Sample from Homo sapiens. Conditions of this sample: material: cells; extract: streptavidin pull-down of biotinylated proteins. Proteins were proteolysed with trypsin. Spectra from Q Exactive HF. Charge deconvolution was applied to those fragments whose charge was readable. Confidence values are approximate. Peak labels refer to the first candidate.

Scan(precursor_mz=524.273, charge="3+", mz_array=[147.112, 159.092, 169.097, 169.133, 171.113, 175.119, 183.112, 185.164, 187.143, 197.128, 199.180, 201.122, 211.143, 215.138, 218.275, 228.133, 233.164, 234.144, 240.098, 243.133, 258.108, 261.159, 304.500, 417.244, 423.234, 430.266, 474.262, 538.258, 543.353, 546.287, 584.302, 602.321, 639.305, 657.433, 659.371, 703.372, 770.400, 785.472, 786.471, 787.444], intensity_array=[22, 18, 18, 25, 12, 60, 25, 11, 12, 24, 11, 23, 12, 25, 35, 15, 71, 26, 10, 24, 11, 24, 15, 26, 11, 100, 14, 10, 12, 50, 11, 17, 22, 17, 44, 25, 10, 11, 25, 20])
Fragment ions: y1 175.119, b3 228.133, y3 417.244, y4 546.287, b6 584.302, y5 659.371, y6-NH3 770.400
Sequence: GGLQEVAEQLELER
P(correct): 99%
Mods: none
Elemental formula: C66H111N19O25
Share of listed intensity explained: 23%
Bond coverage: 6 of 13
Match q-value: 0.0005
From protein: CCR4-NOT transcription complex subunit 7 (CNOT7, Q9UIV1)
Location: 207-220
Neutral mass: 1569.797 Da
Residues the ladder does not order: G1-L3, Q4-V6, A7-Q9, L12-E13